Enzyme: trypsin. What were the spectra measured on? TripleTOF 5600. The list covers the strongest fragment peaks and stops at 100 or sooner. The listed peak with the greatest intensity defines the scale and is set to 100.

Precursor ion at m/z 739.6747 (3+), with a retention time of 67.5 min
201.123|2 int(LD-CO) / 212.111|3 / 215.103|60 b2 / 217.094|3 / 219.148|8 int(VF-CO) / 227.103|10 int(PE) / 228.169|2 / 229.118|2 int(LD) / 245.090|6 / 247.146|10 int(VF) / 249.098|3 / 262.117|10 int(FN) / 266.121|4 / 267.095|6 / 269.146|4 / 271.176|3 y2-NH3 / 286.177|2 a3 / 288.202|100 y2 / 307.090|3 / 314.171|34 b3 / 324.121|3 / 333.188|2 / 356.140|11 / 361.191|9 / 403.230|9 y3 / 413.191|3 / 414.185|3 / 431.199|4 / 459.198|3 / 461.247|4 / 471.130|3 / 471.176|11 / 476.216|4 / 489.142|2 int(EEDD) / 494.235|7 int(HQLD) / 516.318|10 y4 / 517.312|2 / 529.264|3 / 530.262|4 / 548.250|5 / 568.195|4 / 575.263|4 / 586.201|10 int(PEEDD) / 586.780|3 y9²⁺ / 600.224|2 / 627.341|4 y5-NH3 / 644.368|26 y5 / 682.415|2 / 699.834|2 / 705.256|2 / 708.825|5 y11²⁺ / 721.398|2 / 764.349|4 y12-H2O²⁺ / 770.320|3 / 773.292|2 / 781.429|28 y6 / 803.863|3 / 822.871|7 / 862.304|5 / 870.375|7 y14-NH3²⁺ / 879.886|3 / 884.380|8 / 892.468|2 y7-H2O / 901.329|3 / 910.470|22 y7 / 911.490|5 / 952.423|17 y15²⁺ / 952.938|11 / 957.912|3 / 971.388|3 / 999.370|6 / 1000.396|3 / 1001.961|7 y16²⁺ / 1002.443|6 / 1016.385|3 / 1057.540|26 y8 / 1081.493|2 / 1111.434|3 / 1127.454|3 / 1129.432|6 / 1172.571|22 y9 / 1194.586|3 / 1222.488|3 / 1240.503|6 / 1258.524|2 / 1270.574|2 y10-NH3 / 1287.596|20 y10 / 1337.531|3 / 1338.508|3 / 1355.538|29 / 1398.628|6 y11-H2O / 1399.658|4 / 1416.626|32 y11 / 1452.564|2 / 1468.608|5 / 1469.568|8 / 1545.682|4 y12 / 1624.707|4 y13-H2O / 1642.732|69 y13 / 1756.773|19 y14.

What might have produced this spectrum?
* DVVFNPEEDDFEHQLDLR (prob. 99%)

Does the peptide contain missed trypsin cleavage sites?
None present.